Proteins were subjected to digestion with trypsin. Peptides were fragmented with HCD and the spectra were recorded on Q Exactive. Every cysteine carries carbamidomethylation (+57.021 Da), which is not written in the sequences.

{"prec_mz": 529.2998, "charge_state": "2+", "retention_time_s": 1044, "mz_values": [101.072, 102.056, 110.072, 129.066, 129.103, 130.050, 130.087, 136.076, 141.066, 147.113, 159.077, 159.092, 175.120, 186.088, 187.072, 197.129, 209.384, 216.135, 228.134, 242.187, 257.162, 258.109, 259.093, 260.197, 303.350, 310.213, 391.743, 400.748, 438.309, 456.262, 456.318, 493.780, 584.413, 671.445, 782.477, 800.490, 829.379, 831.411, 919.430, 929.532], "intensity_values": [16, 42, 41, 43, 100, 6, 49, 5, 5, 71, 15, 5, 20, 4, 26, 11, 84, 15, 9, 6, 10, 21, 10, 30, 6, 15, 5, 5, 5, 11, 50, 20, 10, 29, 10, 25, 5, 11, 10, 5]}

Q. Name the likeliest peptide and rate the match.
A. AGEESKPVLK
Est. probability: 0.99

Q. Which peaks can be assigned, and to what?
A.
  101.07 a2
  102.06 immonium E
  129.07 b2
  129.10 y1-H2O
  130.09 y1-NH3
  147.11 y1
  159.08 internal-GE-CO
  187.07 internal-GE
  197.13 internal-PV
  216.14 internal-SK
  242.19 y2-H2O
  258.11 b3
  259.09 internal-EE
  260.20 y2
  310.21 internal-PVL
  391.74 y7-H2O(2+)
  400.75 y7(2+)
  438.31 y4-H2O
  456.26 y8-H2O(2+)
  456.32 y4
  493.78 y9(2+)
  584.41 y5
  671.45 y6
  782.48 y7-H2O
  800.49 y7
  929.53 y8